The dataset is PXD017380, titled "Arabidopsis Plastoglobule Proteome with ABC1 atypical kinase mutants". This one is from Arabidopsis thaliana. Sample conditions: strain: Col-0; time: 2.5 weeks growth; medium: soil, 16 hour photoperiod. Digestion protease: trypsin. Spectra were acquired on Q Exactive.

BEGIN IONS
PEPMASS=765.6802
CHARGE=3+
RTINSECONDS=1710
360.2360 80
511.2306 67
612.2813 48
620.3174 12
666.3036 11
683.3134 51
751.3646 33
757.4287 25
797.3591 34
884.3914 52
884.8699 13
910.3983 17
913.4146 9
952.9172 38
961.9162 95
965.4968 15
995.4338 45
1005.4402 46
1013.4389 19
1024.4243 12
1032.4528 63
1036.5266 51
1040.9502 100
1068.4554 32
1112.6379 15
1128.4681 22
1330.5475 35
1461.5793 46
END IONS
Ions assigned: 360.2360 -> y3, 511.2306 -> y4, 612.2813 -> y5, 683.3134 -> y6, 797.3591 -> y7, 884.3914 -> y8, 1013.4389 -> y9, 1128.4681 -> y10, 1330.5475 -> y12, 1461.5793 -> y13, 884.8699 -> y16++, 961.9162 -> y18++, 1005.4402 -> y19++, 1040.9502 -> y20++, 965.4968 -> b10, 1036.5266 -> b11, 995.4338 -> y9-H2O, 952.9172 -> y18-H2O++, 1032.4528 -> y20-NH3++
Best match: TIASPGHGIMAMDESNATC(+47.98)GKR
Chance of being right: 0.85
Other possibilities: none found
Elemental formula: C90H151N29O35S3
Calculated monoisotopic mass: 2294.0090 Da
Precursor error: +4.3 ppm
Bonds covered: 15 of 21
Neutral mass: 2294.019 Da
Residues whose order the peaks leave open: T1-I2, P5-G6, H7-I9, G20-R22